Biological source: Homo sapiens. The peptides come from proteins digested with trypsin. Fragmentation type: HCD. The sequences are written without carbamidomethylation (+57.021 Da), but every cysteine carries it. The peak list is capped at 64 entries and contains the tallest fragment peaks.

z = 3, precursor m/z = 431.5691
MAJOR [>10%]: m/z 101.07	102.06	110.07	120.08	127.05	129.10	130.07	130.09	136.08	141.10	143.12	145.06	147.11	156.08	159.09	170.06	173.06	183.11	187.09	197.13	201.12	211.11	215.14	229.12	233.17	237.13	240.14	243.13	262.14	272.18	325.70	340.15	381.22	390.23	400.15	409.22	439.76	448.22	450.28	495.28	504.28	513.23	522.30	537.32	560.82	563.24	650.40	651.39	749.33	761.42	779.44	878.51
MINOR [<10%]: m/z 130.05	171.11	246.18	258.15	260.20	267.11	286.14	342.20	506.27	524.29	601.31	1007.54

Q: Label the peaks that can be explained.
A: 147.11 y1 +K, 450.28 y3 +FR, 537.32 y4 +S, 650.40 y5 +L, 325.70 y5²⁺, 779.44 y6 +E, 390.23 y6²⁺, 878.51 y7 +V, 439.76 y7²⁺, 504.28 y8²⁺ +E, 560.82 y9²⁺ +L, 173.06 b2 +GD, 286.14 b3 +L, 129.10 y1-H2O, 130.09 y1-NH3, 381.22 y6-H2O²⁺, 495.28 y8-H2O²⁺, 145.06 a2, 258.15 a3, 183.11 LS-H2O internal, 201.12 LS internal, 215.14 LE-CO internal, 229.12 DL internal, 243.13 LE internal, 342.20 LEV internal, 102.06 immonium E, 120.08 immonium F

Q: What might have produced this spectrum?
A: GDLEVELSFRK
Certainty: 0.99